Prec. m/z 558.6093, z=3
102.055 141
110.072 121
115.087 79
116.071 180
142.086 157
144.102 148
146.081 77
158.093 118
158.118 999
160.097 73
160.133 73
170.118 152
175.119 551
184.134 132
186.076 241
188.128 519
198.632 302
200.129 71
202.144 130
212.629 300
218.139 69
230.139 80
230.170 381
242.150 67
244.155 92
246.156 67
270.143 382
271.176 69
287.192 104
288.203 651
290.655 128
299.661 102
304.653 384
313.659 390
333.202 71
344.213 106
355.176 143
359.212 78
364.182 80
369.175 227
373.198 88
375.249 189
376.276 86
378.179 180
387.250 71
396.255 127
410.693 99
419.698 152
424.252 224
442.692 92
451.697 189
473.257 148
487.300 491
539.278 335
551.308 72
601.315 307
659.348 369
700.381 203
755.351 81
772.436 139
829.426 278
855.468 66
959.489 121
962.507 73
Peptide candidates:
1) (tmt)-GHDSEM(ox)IGDLQAR: 0.99
Theoretical neutral mass: 1672.8042 Da; Precursor mass error: +1.1 ppm; Cleavages seen: 10 of 12; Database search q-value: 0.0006; Source protein: Rho-associated protein kinase 1 (Rock1, P70335); Taxon: Mus musculus; Measured neutral mass: 1672.806 Da; Residues whose order the peaks leave open: G8-D9, L10-Q11
Fragment assignments: y1 (175.12), y2 (246.16), y4 (487.30), y4^2 (244.16), y6 (659.35), y7 (772.44), b1 (287.19), b2 (424.25), b2^2 (212.63), b3 (539.28), b3^2 (270.14), b4^2 (313.66), b5 (755.35), b5^2 (378.18), b6^2 (451.70), y1-NH3 (158.09), y8-CH4SO (855.47), b4-H2O^2 (304.65), b5-H2O^2 (369.18), b6-H2O^2 (442.69), a2 (396.26), imm E (102.06), imm H (110.07), cleaved tag (230.17)

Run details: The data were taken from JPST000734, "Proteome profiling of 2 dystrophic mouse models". The origin of the sample is Mus musculus. Proteolysis: trypsin. Tandem mass spectra were obtained on Q Exactive by means of HCD fragmentation.